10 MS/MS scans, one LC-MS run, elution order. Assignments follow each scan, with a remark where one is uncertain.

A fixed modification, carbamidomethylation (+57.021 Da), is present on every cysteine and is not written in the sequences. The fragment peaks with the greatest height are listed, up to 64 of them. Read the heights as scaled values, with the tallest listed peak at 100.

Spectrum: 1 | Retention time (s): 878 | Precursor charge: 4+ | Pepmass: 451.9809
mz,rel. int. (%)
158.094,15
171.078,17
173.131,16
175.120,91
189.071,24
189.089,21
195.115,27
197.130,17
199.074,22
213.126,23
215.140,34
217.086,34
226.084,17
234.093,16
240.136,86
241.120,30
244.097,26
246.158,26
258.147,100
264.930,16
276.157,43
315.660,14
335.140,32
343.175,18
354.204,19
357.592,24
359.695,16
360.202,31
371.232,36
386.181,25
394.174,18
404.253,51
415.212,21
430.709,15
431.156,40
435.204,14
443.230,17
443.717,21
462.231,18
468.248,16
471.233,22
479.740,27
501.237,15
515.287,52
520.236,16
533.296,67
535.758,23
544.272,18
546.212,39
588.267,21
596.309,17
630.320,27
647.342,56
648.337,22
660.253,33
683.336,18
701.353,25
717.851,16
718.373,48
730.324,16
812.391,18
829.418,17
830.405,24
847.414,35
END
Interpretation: unidentified

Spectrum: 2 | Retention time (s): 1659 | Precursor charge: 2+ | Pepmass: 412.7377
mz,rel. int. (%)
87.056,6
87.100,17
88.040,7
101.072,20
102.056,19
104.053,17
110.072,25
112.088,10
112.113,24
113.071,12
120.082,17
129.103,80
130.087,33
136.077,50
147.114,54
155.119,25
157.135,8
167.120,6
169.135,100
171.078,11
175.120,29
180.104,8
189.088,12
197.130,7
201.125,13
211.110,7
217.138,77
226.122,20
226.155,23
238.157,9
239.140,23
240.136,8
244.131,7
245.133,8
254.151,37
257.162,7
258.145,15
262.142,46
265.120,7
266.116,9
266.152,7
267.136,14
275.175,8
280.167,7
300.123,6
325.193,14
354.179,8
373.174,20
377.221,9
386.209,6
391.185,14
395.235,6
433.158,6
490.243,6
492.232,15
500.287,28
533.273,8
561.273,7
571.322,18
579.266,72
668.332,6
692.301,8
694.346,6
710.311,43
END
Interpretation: [+26.0157]-LNAPQQK (high, 85%)
Ions assigned:
* 147.114 = y1
* 275.175 = y2
* 500.287 = y4
* 571.322 = y5
* 254.151 = b2
* 325.193 = b3
* 129.103 = y1-H2O
* 130.087 = y1-NH3
* 257.162 = y2-H2O
* 258.145 = y2-NH3
* 386.209 = y3-NH3
* 668.332 = y6-NH3
* 533.273 = b5-NH3
* 112.113 = a1
* 226.155 = a2
* 354.179 = PQQ internal
* 87.056 = imm N
* 101.072 = imm Q

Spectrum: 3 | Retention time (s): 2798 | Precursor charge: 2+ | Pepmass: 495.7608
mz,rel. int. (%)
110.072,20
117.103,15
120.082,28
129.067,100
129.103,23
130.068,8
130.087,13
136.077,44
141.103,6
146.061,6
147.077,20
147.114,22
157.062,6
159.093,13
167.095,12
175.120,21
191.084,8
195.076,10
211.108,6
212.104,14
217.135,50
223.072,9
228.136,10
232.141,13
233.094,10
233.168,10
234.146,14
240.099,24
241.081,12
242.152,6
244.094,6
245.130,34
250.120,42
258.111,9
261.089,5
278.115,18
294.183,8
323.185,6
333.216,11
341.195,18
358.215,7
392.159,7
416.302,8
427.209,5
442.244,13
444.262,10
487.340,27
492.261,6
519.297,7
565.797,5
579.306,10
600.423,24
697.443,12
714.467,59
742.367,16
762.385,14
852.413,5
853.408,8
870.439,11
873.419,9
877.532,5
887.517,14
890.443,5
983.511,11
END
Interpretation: VQNEWSVK as its M+1 isotope (moderate, 80%)
Ions assigned:
* 147.114 = y1
* 333.216 = y3
* 519.297 = y4
* 762.385 = y6
* 890.443 = y7
* 228.136 = b2
* 129.103 = y1-H2O
* 130.087 = y1-NH3
* 873.419 = y7-NH3
* 211.108 = b2-NH3
* 159.093 = imm W

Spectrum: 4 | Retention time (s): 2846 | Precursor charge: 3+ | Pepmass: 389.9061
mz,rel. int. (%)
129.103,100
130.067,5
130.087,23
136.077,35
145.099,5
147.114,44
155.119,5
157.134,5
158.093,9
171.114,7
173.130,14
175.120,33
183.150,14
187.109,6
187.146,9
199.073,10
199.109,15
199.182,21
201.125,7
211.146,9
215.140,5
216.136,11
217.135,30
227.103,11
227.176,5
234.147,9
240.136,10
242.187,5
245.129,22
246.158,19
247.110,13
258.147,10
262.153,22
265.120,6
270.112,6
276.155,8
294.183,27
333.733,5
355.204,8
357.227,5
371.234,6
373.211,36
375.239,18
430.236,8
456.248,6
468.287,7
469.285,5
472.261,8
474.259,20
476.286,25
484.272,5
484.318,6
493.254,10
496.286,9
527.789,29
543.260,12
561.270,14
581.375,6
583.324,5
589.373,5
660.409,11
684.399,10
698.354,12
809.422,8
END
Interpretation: LIKEPITPEK (very high, 99%)
Ions assigned:
* 147.114 = y1
* 276.155 = y2
* 373.211 = y3
* 187.109 = y3 2+
* 474.259 = y4
* 684.399 = y6
* 227.176 = b2
* 484.318 = b4
* 581.375 = b5
* 129.103 = y1-H2O
* 130.087 = y1-NH3
* 258.147 = y2-H2O
* 130.067 = y2-NH3 2+
* 355.204 = y3-H2O
* 456.248 = y4-H2O
* 234.147 = b4-NH3 2+
* 199.182 = a2
* 371.234 = IKE internal
* 468.287 = IKEP internal

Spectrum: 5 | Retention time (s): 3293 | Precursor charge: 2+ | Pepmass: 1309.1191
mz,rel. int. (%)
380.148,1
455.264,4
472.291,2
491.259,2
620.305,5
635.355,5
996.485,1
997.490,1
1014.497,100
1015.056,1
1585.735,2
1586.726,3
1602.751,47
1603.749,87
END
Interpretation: SYEYPLSRSWHVVM[+15.9949]QDESTQR as its M+3 isotope (low, 45%) / SYEYPLSRSW[+15.9949]HVVMQDESTQR as its M+3 isotope (very low, 10%) / SYEYPLSRSWH[+15.9949]VVMQDESTQR as its M+3 isotope (very low, 5%)
The peaks do not settle the modification site.
Ions assigned, assuming the first:
* 491.259 = y4
* 620.305 = y5
* 380.148 = b3
* 996.485 = b8
* 997.490 = b8 13C

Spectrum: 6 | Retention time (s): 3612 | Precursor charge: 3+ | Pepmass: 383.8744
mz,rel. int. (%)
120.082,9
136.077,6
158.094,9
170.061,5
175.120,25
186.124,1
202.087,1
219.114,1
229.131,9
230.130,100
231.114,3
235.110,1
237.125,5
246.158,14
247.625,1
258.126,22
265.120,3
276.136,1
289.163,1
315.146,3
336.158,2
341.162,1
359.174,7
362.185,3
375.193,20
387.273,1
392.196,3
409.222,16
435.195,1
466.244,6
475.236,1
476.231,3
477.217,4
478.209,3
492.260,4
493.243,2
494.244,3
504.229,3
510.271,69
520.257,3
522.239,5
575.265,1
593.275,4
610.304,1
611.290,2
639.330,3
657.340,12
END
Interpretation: no confident match

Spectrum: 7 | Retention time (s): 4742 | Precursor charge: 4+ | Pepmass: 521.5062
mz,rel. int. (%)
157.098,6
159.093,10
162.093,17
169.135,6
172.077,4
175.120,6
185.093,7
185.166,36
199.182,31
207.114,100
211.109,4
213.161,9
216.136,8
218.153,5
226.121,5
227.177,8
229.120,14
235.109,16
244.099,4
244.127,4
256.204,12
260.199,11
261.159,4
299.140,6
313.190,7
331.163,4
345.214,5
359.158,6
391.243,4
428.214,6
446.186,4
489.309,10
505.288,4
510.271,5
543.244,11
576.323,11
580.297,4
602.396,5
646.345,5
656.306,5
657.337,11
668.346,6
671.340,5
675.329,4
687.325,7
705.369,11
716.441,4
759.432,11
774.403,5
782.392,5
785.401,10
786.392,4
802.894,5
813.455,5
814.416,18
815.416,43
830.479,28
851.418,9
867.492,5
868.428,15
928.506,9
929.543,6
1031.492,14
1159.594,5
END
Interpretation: FSFPSKDN[+0.9840]KYYEANMIK (high, 85%)
Ions assigned:
* 260.199 = y2
* 391.243 = y3
* 505.288 = y4
* 576.323 = y5
* 705.369 = y6
* 868.428 = y7
* 1031.492 = y8
* 1159.594 = y9
* 580.297 = y9 2+
* 802.894 = y13 2+
* 851.418 = y14 2+
* 235.109 = b2
* 207.114 = a2
* 313.190 = PSK internal
* 331.163 = SKD internal
* 359.158 = KDN[+0.9840] internal
* 543.244 = PSKDN[+0.9840] internal
* 671.340 = PSKDN[+0.9840]K internal

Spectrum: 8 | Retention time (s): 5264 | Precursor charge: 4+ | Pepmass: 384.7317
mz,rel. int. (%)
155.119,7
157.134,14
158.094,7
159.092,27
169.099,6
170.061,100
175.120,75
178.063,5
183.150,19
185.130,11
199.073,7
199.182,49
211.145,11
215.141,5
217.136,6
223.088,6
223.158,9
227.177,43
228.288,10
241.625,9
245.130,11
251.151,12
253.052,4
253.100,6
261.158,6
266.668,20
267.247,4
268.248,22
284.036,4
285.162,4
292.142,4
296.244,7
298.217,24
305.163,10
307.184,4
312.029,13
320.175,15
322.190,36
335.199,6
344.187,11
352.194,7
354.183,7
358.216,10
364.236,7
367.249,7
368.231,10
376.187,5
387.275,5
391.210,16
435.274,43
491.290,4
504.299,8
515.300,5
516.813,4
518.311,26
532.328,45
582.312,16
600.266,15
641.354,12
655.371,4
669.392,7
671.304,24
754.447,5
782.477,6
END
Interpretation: [+26.0157]-VGHALHLLHPIFR (high, 85%)
Ions assigned:
* 175.120 = y1
* 322.190 = y2
* 435.274 = y3
* 532.328 = y4
* 266.668 = y4 2+
* 669.392 = y5
* 335.199 = y5 2+
* 782.477 = y6
* 516.813 = y8 2+
* 320.175 = b3
* 391.210 = b4
* 504.299 = b5
* 641.354 = b6
* 754.447 = b7
* 158.094 = y1-NH3
* 305.163 = y2-NH3
* 515.300 = y4-NH3
* 155.119 = a2
* 358.216 = PIF internal
* 364.236 = LHL internal

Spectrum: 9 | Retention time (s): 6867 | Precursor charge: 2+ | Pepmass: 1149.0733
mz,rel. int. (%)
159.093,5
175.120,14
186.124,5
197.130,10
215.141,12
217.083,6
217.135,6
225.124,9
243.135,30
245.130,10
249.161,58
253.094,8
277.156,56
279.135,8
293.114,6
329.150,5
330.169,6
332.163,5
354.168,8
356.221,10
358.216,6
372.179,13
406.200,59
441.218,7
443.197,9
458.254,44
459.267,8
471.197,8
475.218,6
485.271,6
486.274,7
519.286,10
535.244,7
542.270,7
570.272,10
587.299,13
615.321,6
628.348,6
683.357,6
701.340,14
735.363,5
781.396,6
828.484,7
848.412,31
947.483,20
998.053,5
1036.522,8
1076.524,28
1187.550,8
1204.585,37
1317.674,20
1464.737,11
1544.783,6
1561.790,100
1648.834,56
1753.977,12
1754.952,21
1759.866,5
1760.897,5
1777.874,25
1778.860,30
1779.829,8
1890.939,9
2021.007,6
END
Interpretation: YLELESPFLQEVFNEPWR as its M+1 isotope (very high, 99%)
Ions assigned:
* 175.120 = y1
* 458.254 = y3
* 587.299 = y4
* 701.340 = y5
* 848.412 = y6
* 947.483 = y7
* 1076.524 = y8
* 1204.585 = y9
* 1317.674 = y10
* 1464.737 = y11
* 1561.790 = y12
* 781.396 = y12 2+
* 1648.834 = y13
* 1777.874 = y14
* 1890.939 = y15
* 277.156 = b2
* 406.200 = b3
* 519.286 = b4
* 735.363 = b6
* 570.272 = y4-NH3
* 1187.550 = y9-NH3
* 1759.866 = y14-H2O
* 249.161 = a2
* 215.141 = LE-CO internal
* 217.083 = ES internal
* 217.135 = PF-CO internal
* 225.124 = LE-H2O internal
* 243.135 = LE internal
* 245.130 = PF internal
* 330.169 = LES internal
* 332.163 = SPF internal
* 354.168 = ELE-H2O internal
* 356.221 = LEL internal
* 358.216 = PFL internal
* 372.179 = ELE internal
* 486.274 = PFLQ internal
* 615.321 = PFLQE internal
* 159.093 = imm W

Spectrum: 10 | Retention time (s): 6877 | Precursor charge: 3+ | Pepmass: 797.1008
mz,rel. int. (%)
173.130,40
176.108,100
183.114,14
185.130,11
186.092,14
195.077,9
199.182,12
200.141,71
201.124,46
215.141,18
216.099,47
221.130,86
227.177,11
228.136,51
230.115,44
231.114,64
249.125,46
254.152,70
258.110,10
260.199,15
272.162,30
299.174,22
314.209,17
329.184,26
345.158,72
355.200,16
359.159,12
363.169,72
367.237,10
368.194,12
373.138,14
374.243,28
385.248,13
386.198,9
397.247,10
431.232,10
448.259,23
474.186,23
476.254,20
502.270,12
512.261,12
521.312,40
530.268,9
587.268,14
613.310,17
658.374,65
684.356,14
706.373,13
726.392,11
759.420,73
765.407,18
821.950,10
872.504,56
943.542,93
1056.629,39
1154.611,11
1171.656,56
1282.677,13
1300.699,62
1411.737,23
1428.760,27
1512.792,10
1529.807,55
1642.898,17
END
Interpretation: FTNLASLLTQEDIALTHFNLK (very high, 99%)
Ions assigned:
* 260.199 = y2
* 374.243 = y3
* 521.312 = y4
* 658.374 = y5
* 759.420 = y6
* 872.504 = y7
* 943.542 = y8
* 1056.629 = y9
* 1171.656 = y10
* 1300.699 = y11
* 1428.760 = y12
* 1529.807 = y13
* 765.407 = y13 2+
* 1642.898 = y14
* 821.950 = y14 2+
* 249.125 = b2
* 363.169 = b3
* 476.254 = b4
* 1282.677 = y11-H2O
* 1411.737 = y12-NH3
* 706.373 = y12-NH3 2+
* 1512.792 = y13-NH3
* 231.114 = b2-H2O
* 345.158 = b3-H2O
* 530.268 = b5-NH3
* 221.130 = a2
* 448.259 = a4
* 173.130 = SL-CO internal
* 183.114 = SL-H2O internal
* 185.130 = LA internal
* 199.182 = LL-CO internal
* 200.141 = NL-CO internal
* 201.124 = SL internal
* 215.141 = LT internal
* 216.099 = TN internal
* 227.177 = LL internal
* 228.136 = NL internal
* 230.115 = TQ internal
* 254.152 = LAS-H2O internal
* 258.110 = QE internal
* 272.162 = LAS internal
* 299.174 = NLA internal
* 314.209 = SLL internal
* 329.184 = TNL internal
* 359.159 = TQE internal
* 373.138 = QED internal
* 385.248 = LASL internal
* 474.186 = TQED internal
* 512.261 = HFNL internal

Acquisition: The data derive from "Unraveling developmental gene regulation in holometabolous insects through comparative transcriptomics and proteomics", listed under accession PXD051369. Source species: Bombyx mori. Sample conditions: material: whole animal; time: egg, freshly laid (white); stage: egg. Digested with trypsin. Which instrument and fragmentation? Orbitrap Exploris 480 and HCD.